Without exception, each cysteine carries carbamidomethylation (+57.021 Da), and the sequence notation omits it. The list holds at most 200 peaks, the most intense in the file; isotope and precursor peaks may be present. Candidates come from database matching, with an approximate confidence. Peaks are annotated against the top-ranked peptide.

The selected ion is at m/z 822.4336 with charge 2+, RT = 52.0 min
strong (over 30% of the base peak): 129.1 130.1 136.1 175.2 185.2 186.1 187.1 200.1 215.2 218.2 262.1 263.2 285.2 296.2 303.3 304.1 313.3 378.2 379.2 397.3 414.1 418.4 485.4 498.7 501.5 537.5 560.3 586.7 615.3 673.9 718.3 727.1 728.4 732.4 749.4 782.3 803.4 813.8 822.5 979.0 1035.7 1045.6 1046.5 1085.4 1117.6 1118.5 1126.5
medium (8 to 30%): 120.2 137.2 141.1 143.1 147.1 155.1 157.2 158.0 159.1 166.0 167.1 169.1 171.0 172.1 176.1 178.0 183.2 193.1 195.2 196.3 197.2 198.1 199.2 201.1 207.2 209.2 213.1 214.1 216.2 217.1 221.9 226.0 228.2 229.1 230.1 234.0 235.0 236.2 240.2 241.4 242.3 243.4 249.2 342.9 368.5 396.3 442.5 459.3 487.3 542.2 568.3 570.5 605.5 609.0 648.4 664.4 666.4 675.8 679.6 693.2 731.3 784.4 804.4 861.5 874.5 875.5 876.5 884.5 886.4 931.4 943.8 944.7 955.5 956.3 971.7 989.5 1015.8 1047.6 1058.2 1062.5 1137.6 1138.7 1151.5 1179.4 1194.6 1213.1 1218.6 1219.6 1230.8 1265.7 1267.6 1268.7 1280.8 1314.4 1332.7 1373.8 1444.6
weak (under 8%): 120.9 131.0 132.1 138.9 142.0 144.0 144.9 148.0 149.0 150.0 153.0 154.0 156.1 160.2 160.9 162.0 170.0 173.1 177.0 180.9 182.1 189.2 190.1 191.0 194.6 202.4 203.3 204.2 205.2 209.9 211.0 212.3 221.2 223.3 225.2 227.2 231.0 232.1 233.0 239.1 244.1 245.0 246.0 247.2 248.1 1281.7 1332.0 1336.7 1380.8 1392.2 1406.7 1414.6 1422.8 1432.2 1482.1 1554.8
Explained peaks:
y1	147.1
y2	218.2
y6	560.3
y8	732.4
y9	803.4
y10	931.4
y11	1046.5
y12	1117.6
y13	1230.8
y14 2+	666.4
y15	1444.6
b2	200.1
b3	313.3
b4	414.1
y1-H2O	129.1
b3-NH3	296.2
b12-H2O	1137.6
b13-H2O	1194.6
a2	172.1
a3	285.2
a6	570.5
p-H2O 2+	813.8
y9 isotope	804.4
y11 isotope	1047.6
y12 isotope	1118.5
b12-H2O isotope	1138.7
Putative IDs: {"QALTLADQATAAGDVAK": "99%"}
Bonds covered: 11 of 16; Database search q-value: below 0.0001; Source protein: 35 kDa protein (MSMEG_2695, A0QVU2); Location: 78-94; Species: Mycolicibacterium smegmatis

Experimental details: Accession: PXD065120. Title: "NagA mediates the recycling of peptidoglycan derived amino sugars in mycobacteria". Sample source (organism): Mycolicibacterium smegmatis. Conditions of this sample: material: whole cells; medium: Middlebrook 7H9; time: mid-exponential phase (OD600 0.8); genotype: wild type. Protease for the digest: trypsin. Instrument | Orbitrap Fusion. Fragment tolerance: 0.5 m/z.